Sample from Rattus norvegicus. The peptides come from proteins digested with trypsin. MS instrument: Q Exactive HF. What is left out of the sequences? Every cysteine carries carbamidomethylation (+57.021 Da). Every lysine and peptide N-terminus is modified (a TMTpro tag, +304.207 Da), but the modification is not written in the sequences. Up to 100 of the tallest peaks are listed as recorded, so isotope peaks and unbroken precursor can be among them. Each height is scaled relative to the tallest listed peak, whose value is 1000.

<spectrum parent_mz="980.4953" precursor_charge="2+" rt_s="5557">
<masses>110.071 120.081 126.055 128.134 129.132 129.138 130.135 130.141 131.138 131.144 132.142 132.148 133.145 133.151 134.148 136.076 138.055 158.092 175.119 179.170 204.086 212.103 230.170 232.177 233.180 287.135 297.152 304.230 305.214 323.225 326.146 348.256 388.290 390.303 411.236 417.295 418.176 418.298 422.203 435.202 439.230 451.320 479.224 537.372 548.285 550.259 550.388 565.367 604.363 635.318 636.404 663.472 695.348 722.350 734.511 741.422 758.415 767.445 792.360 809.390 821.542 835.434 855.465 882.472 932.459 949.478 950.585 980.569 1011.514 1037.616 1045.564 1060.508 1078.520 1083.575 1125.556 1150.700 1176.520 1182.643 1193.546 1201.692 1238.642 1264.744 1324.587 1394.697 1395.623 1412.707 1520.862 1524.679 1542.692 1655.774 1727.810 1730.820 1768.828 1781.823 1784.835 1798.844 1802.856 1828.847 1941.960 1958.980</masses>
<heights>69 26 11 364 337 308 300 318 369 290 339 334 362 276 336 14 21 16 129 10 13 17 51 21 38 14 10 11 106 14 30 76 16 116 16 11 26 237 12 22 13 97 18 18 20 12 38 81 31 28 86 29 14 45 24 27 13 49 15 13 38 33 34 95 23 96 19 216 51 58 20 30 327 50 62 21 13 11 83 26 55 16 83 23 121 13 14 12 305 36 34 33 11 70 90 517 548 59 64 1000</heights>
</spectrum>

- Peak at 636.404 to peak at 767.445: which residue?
  The gap equals 131.041 and corresponds to methionine (M), which has a residue mass of 131.040.

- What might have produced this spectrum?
  IFAMDENLSSIMER, 99%

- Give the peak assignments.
  120.081	F immonium
128.134	tag reporter
129.132	tag reporter
129.138	tag reporter
130.135	tag reporter
130.141	tag reporter
131.138	tag reporter
131.144	tag reporter
132.142	tag reporter
132.148	tag reporter
133.145	tag reporter
133.151	tag reporter
134.148	tag reporter
158.092	y1-NH3
175.119	y1
287.135	y2-NH3
305.214	tag ion
390.303	a1
418.176	y3-NH3
418.298	b1
435.202	y3
537.372	a2
548.285	y4
565.367	b2
635.318	y5
636.404	b3
722.350	y6
767.445	b4
835.434	y7
882.472	b5
932.459	y8-NH3
949.478	y8
1011.514	b6
1060.508	y9-H2O
1078.520	y9
1125.556	b7
1176.520	y10-NH3
1193.546	y10
1238.642	b8
1324.587	y11
1394.697	b10-H2O
1395.623	y12
1412.707	b10
1524.679	y13-H2O
1542.692	y13

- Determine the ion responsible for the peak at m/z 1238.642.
  What appears at m/z 1238.642 is b8, namely the first 8 residues (IFAMDENL), charge 1+.

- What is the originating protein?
  Ubiquitin carboxyl-terminal hydrolase 15 (Usp15, Q9R085), residues 504 to 517.

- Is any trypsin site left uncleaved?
  None present.